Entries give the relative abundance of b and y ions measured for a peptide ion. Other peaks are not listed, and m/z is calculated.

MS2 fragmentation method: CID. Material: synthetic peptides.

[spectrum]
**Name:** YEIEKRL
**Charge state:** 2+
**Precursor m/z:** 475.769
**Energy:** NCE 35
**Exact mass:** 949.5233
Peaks
273.174 : 3 [y4++], 288.203 : 7 [y2], 293.113 : 50 [b2], 329.716 : 28 [y5++], 332.171 : 2 [b5++], 394.237 : 18 [y6++]
406.197 : 7 [b3], 410.222 : 19 [b6++], 416.298 : 41 [y3], 535.240 : 9 [b4], 545.341 : 42 [y4], 658.425 : 100 [y5]
787.467 : 5 [y6]

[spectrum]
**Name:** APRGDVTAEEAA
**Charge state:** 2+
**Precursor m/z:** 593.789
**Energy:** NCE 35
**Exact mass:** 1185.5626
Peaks
290.135 : 2 [y3], 419.177 : 1 [y4], 449.225 : 5 [b9++], 490.214 : 2 [y5], 497.247 : 5 [b5], 513.746 : 58 [b10++]
549.265 : 100 [b11++], 558.270 : 2 [y11++], 697.363 : 4 [b7], 768.400 : 8 [b8], 897.442 : 10 [b9], 1026.485 : 8 [b10]

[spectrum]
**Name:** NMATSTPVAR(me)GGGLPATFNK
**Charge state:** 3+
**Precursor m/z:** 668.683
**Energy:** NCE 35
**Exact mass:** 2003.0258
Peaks
246.091 : 9 [b2], 317.128 : 9 [b3], 418.175 : 6 [b4], 505.208 : 1 [b5], 509.272 : 1 [y4], 566.317 : 2 [y11++]
579.290 : 2 [b12++], 601.836 : 2 [y12++], 606.255 : 4 [b6], 607.801 : 1 [b13++], 651.370 : 12 [y13++], 677.362 : 7 [y6]
699.896 : 24 [y14++], 703.308 : 2 [b7], 748.388 : 1 [b16++], 750.420 : 10 [y15++], 793.936 : 24 [y16++], 844.460 : 66 [y17++]
847.467 : 1 [y8], 872.446 : 3 [b18++], 873.413 : 1 [b9], 879.979 : 100 [y18++]

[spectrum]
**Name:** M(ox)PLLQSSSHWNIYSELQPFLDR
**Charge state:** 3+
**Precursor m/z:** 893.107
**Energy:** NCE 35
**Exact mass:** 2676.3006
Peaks
290.146 : 3 [y2], 358.180 : 4 [b3], 403.230 : 3 [y3], 471.264 : 6 [b4], 499.242 : 3 [b9++], 550.298 : 3 [y4]
552.788 : 2 [y9++], 592.282 : 2 [b10++], 599.322 : 4 [b5], 634.320 : 2 [y10++], 647.351 : 100 [y5], 649.303 : 36 [b11++]
686.354 : 3 [b6], 705.845 : 50 [b12++], 747.883 : 3 [y12++], 773.386 : 8 [b7], 775.410 : 45 [y6], 787.377 : 26 [b13++]
830.893 : 11 [b14++], 840.923 : 3 [y13++], 860.418 : 8 [b8], 888.494 : 6 [y7], 895.414 : 2 [b15++], 909.452 : 5 [y14++]
951.956 : 53 [b16++], 952.968 : 15 [y15++], 996.484 : 3 [y16++], 997.477 : 6 [b9], 1015.986 : 92 [b17++], 1017.536 : 41 [y8]
1040.000 : 14 [y17++], 1104.029 : 19 [y18++], 1104.568 : 47 [y9], 1138.046 : 6 [b19++], 1160.572 : 20 [y19++], 1183.556 : 5 [b10]
1194.588 : 10 [b20++], 1217.114 : 9 [y20++], 1252.102 : 4 [b21++], 1265.640 : 3 [y21++], 1267.632 : 30 [y10], 1297.599 : 5 [b11]
1380.716 : 4 [y11], 1410.683 : 12 [b12], 1494.759 : 3 [y12], 1573.747 : 4 [b13], 1660.779 : 1 [b14], 1902.906 : 2 [b16]
1904.929 : 1 [y15]

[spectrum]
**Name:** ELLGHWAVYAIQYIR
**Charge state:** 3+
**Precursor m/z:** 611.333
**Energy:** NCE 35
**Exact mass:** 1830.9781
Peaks
175.119 : 3 [y1], 226.137 : 2 [y3++], 243.134 : 6 [b2], 288.203 : 11 [y2], 290.166 : 5 [y4++], 346.708 : 17 [y5++]
356.218 : 4 [b3], 382.227 : 7 [y6++], 404.211 : 1 [b7++], 413.239 : 1 [b4], 451.266 : 60 [y3], 453.745 : 10 [b8++]
463.758 : 37 [y7++], 513.293 : 7 [y8++], 535.277 : 29 [b9++], 548.811 : 7 [y9++], 550.298 : 3 [b5], 570.795 : 49 [b10++]
579.325 : 100 [y4], 627.338 : 47 [b11++], 641.851 : 4 [y10++], 691.367 : 34 [b12++], 692.409 : 61 [y5], 710.380 : 4 [y11++]
736.378 : 3 [b6], 738.891 : 15 [y12++], 763.446 : 30 [y6], 772.898 : 32 [b13++], 795.433 : 46 [y13++], 807.415 : 21 [b7]
829.440 : 47 [b14++], 851.975 : 4 [y14++], 906.483 : 18 [b8], 926.509 : 16 [y7], 1025.578 : 2 [y8], 1069.547 : 7 [b9]
1140.584 : 18 [b10], 1253.668 : 3 [b11]

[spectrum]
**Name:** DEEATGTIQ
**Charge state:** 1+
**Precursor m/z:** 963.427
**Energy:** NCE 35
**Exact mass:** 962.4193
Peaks
418.230 : 4 [y4], 519.277 : 13 [y5], 546.204 : 4 [b5], 590.314 : 9 [y6], 603.226 : 4 [b6], 704.273 : 30 [b7]
719.357 : 7 [y7], 817.357 : 100 [b8]